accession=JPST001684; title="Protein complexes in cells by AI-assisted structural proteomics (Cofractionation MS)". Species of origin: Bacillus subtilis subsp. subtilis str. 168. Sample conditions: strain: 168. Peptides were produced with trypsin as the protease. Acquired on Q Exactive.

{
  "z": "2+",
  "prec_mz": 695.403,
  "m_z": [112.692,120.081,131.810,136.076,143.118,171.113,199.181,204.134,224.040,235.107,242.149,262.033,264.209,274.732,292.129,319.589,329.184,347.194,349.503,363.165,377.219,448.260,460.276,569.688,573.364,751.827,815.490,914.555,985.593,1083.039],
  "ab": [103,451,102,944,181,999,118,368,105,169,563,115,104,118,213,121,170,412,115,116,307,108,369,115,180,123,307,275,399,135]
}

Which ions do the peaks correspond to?
y2 +GK (204.13), y3 +E(me) (347.19), y4 +L (460.28), y5 +L (573.36), y7 +EL (815.49), y8 +V (914.56), y9 +A (985.59), b2 +LG (171.11), b3 +A (242.15), y3-H2O (329.18), a2 (143.12), internal AY (235.11), internal GAY (292.13), internal GAYA (363.17), Imm-Y (136.08)

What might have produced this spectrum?
1) LGAYAVELLLE(me)GK	probable, 90%

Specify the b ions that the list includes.
b2 and b3.